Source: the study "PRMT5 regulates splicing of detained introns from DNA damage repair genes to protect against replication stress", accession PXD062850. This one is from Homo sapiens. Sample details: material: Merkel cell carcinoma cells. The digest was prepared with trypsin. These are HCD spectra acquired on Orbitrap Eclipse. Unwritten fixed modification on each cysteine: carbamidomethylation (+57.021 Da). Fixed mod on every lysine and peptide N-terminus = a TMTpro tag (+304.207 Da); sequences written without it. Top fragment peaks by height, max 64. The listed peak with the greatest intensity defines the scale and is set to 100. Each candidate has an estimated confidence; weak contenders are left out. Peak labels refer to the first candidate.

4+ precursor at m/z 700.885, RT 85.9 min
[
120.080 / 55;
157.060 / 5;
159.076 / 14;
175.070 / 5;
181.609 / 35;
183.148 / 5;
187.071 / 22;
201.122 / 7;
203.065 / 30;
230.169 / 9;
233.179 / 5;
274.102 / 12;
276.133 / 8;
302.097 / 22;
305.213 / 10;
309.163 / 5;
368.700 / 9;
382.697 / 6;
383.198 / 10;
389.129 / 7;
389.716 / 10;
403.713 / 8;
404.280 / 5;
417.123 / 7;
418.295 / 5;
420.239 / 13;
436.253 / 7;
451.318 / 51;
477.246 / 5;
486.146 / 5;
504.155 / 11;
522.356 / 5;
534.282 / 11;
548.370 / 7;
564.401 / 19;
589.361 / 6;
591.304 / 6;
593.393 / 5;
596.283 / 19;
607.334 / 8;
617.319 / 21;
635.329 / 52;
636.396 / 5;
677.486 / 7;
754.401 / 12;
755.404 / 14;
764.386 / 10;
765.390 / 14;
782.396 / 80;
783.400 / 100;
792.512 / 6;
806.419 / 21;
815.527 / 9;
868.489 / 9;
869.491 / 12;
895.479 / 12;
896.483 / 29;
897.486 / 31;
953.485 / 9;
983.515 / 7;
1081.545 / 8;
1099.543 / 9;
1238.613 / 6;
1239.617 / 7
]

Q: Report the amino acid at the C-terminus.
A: That is lysine (K).

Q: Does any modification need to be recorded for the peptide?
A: Negative.

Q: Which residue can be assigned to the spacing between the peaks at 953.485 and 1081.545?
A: That is a gap of 128.060, so it matches glutamine (Q) (residue mass 128.059).

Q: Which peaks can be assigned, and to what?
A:
y1 +K 451.318
y2 +L 564.401
y3 +L 677.486
y4 +D 792.512
b1 +M 436.253
b2 +C 596.283
b4 +PI 806.419
b5 +F 953.485
b6 +Q 1081.545
immonium F 120.080
intact tag 305.213

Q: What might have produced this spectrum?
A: MCPIFQISNVTGENLDLLK - almost certain